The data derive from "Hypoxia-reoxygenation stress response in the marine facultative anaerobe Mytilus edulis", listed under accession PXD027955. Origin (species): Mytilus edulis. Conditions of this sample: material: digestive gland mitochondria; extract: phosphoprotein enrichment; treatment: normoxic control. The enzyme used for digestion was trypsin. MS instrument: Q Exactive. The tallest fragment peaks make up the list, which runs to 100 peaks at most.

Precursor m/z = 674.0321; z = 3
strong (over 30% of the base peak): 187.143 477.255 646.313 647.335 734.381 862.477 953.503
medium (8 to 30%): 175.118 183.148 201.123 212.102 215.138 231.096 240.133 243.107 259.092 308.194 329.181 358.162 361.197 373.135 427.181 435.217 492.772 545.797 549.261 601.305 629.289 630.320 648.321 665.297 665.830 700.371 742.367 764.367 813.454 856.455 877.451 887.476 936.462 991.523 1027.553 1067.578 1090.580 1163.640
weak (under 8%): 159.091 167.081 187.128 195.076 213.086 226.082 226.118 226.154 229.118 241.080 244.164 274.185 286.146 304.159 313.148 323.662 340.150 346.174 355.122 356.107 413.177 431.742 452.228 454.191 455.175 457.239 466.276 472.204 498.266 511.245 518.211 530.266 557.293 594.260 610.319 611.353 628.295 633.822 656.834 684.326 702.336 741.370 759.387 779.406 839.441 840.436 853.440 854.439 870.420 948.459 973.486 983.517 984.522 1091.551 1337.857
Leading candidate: TLNQASNKPLPPIPNSNSK (confident)
Modifications: none | Chemical formula: C87H146N26O29 | Error: -0.2 ppm | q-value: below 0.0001 | Taxon: Mytilus edulis | Neutral mass: 2019.074 Da | Residues whose order the peaks leave open: T1-L2, A5-K8, P9-L10, P12-I13, S16-K19
Marked peaks: y_4 435.217; y_5 +N 549.261; y_6 +P 646.313; y_6^2 323.662; y_8 +PI 856.455; y_9 +P 953.503; y_9^2 477.255; y_11 +PL 1163.640; b_2 +TL 215.138; b_3 +N 329.181; b_4 +Q 457.239; b_10 1067.578; y_6-17 629.289; y_7-17 742.367; b_5-17 511.245; b_8-18 839.441; a_2 187.143; int(PLP) 308.194; int(PNSN) 413.177
Likely also present: EEVEKSPFVER, charge 2, m/z 674.84; its peaks: y_1 175.118; b_2 259.092; y_2 304.159; b_3 358.162; y_6 734.381; y_7 862.477; y_8 991.523; y_9 1090.580